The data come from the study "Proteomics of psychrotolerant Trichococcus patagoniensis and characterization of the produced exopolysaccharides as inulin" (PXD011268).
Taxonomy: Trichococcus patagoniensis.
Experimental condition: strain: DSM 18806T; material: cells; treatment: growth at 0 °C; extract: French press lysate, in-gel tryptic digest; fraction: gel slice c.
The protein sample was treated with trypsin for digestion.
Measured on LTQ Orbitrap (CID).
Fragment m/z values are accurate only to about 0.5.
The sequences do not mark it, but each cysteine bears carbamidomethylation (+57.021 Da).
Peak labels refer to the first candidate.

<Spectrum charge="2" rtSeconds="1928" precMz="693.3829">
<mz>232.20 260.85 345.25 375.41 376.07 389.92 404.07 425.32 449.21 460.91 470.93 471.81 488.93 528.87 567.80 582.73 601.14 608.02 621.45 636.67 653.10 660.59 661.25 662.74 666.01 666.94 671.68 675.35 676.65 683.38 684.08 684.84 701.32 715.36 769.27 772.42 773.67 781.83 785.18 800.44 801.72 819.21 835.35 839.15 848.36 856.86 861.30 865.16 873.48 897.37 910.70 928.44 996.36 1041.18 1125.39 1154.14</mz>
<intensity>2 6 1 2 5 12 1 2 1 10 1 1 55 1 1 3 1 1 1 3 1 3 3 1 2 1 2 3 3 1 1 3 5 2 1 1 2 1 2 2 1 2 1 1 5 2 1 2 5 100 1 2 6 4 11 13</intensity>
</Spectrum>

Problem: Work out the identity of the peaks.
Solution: 701.32 -> y7 | 897.37 -> y9 | 996.36 -> y10 | 1125.39 -> y11 | 636.67 -> y12(2+) | 260.85 -> b2 | 389.92 -> b3 | 488.93 -> b4 | 1041.18 -> b10 | 1154.14 -> b11 | 460.91 -> a4

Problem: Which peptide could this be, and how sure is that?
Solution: IM[Oxidation]EVPVGDALIGR
Probability: 0.99
Not ruled out: none in contention

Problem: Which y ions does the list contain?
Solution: y7, y9, y10, y11 and y12.

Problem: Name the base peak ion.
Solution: The identity of the m/z 897.37 peak is y9: the last 9 residues (PVGDALIGR), charge 1+.

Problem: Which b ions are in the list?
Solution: b2, b3, b4, b10 and b11.